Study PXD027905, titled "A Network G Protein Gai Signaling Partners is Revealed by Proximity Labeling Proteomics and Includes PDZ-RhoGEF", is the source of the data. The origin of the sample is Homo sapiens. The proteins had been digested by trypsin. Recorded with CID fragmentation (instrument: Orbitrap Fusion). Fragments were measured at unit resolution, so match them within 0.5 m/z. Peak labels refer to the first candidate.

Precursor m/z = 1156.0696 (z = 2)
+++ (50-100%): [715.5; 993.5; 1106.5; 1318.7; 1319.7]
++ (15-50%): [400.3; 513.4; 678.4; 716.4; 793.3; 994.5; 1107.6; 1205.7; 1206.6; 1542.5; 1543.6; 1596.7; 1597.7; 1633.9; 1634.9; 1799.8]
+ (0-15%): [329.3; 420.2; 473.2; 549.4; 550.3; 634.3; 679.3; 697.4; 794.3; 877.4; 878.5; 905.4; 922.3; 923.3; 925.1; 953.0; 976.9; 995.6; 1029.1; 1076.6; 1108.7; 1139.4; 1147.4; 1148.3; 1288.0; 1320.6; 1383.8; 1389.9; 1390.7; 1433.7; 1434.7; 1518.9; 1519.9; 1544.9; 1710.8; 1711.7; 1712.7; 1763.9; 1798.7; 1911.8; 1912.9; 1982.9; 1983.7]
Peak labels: {"420.2": "y3+", "549.4": "y4+", "678.4": "y5+", "793.3": "y6+", "922.3": "y7+", "1106.5": "y9+", "1433.7": "y12+", "1596.7": "y13+", "1711.7": "y14+", "1798.7": "y15+", "1911.8": "y16+", "1982.9": "y17+", "329.3": "b1+", "400.3": "b2+", "513.4": "b3+", "715.5": "b5+", "878.5": "b6+", "1389.9": "b11+", "1518.9": "b12+", "1633.9": "b13+", "905.4": "y7-NH3+", "697.4": "b5-H2O+", "993.5": "b7+ or y8+", "1205.7": "b9+ or y10+", "1318.7": "y11+ or b10+", "1147.4": "precursor-H2O++", "679.3": "y5+ isotope", "716.4": "b5+ isotope", "794.3": "y6+ isotope", "923.3": "y7+ isotope", "1107.6": "y9+ isotope", "1434.7": "y12+ isotope", "1597.7": "y13+ isotope", "1712.7": "y14+ isotope", "1983.7": "y17+ isotope"}
Best hit: [TMT6plex]-VALSDYDLVLAEDEEMNR (prob. 99%)
Elemental formula: C96[13C]4H160N23[15N]O36S
Share of listed intensity explained: 66%
Backbone bonds with an ion: 12 of 17